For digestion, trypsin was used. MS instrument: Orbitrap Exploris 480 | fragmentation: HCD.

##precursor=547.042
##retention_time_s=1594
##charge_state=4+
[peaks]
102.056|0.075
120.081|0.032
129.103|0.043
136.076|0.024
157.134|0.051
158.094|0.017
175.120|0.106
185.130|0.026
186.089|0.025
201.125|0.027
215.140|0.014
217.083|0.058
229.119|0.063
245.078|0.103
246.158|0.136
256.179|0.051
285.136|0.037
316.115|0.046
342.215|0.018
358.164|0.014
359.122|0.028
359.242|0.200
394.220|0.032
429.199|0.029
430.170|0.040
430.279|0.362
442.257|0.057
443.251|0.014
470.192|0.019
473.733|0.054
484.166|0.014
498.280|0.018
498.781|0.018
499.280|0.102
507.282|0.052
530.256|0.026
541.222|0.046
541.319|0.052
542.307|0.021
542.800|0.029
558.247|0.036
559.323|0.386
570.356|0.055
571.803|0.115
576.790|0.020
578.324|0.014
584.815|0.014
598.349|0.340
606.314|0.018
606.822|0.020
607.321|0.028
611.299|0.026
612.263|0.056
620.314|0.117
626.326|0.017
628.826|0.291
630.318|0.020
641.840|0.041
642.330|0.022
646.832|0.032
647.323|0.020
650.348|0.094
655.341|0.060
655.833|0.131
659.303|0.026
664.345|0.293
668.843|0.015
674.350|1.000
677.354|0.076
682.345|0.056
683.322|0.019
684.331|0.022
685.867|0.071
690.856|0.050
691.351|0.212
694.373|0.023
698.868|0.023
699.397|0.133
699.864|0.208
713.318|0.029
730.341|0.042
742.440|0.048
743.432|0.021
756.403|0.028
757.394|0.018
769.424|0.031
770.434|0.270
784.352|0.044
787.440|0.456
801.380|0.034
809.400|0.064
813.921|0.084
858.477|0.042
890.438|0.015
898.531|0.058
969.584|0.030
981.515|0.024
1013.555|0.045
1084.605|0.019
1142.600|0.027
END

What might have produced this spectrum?
RVWGVTAKDENAAIDEAIAR
Certainty: very strong
Alternatives: none

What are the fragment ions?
{"175.12": "y1", "246.16": "y2", "359.24": "y3", "430.28": "y4", "559.32": "y5", "674.35": "y6", "787.44": "y7", "394.22": "y7++", "858.48": "y8", "256.18": "b2", "442.26": "b3", "499.28": "b4", "598.35": "b5", "699.40": "b6", "770.43": "b7", "898.53": "b8", "1013.56": "b9", "507.28": "b9++", "1142.60": "b10", "571.80": "b10++", "628.83": "b11++", "664.35": "b12++", "699.86": "b13++", "756.40": "b14++", "813.92": "b15++", "158.09": "y1-NH3", "342.22": "y3-NH3", "769.42": "y7-H2O", "120.08": "b2-NH3++", "498.28": "b9-H2O++", "620.31": "b11-NH3++", "655.34": "b12-H2O++", "655.83": "b12-NH3++", "690.86": "b13-H2O++", "691.35": "b13-NH3++", "570.36": "a5", "742.44": "a7", "157.13": "int. AI-CO", "185.13": "int. AI", "186.09": "int. NA", "201.13": "int. VT", "217.08": "int. DE-CO", "229.12": "int. ID", "245.08": "int. DE", "316.12": "int. DEA", "358.16": "int. IDE", "359.12": "int. DEN", "429.20": "int. AIDE", "102.06": "E immonium", "498.78": "b9-H2O++ isotope"}